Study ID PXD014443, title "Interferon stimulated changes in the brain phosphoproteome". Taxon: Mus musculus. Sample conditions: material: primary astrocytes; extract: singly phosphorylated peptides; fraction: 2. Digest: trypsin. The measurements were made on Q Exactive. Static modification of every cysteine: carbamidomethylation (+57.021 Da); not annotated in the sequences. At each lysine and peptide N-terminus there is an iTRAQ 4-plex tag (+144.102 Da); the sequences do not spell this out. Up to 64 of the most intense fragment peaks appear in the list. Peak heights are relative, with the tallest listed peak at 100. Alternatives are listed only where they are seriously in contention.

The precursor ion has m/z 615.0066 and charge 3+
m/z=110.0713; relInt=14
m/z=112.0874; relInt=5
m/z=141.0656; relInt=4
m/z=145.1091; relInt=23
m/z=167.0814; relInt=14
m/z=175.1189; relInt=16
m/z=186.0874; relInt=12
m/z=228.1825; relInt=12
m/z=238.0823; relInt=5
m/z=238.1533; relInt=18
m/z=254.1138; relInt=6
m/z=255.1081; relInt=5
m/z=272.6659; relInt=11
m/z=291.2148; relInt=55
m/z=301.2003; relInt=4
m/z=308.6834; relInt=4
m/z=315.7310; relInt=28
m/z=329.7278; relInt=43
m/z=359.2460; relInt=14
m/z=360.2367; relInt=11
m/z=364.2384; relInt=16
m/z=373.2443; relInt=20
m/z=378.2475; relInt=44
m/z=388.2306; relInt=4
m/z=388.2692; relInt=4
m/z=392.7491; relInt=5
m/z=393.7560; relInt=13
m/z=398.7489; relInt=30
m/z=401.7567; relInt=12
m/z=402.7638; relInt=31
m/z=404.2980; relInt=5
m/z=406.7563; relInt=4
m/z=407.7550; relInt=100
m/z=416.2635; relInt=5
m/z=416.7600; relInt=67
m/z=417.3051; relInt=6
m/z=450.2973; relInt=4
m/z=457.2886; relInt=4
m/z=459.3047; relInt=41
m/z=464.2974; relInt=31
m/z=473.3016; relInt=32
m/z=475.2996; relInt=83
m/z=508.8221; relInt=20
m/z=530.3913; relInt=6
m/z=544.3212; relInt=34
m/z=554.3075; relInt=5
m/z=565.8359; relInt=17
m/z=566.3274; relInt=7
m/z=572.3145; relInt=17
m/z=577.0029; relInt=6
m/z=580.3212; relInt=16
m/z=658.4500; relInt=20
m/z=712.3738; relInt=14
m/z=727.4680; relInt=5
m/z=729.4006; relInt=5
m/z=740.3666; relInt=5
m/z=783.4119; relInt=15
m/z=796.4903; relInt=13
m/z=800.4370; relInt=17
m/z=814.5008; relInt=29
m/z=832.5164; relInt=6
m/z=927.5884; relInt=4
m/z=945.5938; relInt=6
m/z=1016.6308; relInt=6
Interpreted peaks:
  291.21 y1 +K
  378.25 y2 +S
  475.30 y3 +P
  238.15 y3++
  417.31 b1 +K
  530.39 b2 +I
  658.45 b3 +Q
  329.73 b3++
  373.24 b4++ +S
  832.52 b5 +S
  416.76 b5++
  945.59 b6 +L
  473.30 b6++
  1016.63 b7 +A
  508.82 b7++
  565.84 b8++ +N
  360.24 y2-H2O
  457.29 y3-H2O
  544.32 y4-H3PO4
  272.67 y4-H3PO4++
  729.40 y6-H3PO4
  800.44 y7-H3PO4
  727.47 b4-H2O
  364.24 b4-H2O++
  814.50 b5-H2O
  407.76 b5-H2O++
  927.59 b6-H2O
  464.30 b6-H2O++
  186.09 internal AN
  145.11 cleaved tag
Candidate: KIQSSLANAS[Phospho]PSK 99%
Modified residues: phosphorylation on S10
Share of listed intensity explained: 66%
Backbone bonds with an ion: 11 of 12
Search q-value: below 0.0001
Measured neutral mass: 1841.998 Da
Order not fixed by the main ion series: A9-S10